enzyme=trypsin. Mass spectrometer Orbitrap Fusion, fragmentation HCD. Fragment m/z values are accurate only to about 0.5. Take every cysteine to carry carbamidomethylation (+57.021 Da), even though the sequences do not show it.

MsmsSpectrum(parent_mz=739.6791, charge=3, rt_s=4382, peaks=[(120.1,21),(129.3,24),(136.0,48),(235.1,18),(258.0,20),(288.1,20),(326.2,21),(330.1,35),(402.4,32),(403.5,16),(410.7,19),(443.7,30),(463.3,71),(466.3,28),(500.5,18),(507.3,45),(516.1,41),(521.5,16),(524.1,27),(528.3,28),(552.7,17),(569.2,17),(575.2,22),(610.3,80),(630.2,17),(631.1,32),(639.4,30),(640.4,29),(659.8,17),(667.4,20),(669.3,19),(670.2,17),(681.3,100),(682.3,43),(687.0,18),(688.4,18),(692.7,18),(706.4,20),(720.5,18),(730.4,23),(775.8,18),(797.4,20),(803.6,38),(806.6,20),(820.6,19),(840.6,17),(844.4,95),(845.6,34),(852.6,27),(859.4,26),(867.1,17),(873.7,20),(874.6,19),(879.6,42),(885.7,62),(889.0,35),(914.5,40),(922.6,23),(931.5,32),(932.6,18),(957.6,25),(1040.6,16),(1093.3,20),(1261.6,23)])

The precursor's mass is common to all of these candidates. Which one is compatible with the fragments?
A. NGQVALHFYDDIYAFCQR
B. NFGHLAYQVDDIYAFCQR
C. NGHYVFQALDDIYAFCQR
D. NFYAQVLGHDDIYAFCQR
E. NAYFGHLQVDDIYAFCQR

Option B, NFGHLAYQVDDIYAFCQR. How many b and y ions does each candidate match? 11 for A, 14 for B, 9 for C, 9 for D and 12 for E.

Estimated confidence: 99%
Marked peaks:
m/z 120.1: immonium F
m/z 136.0: immonium Y
m/z 402.4: b7++
m/z 463.3: y3
m/z 466.3: b8++
m/z 516.1: b9++
m/z 610.3: y4
m/z 631.1: b11++
m/z 681.3: y5
m/z 682.3: y5 isotope
m/z 803.6: b7
m/z 844.4: y6
m/z 845.6: y6 isotope
m/z 914.5: b8-NH3
m/z 931.5: b8
m/z 932.6: b8 isotope
m/z 957.6: y7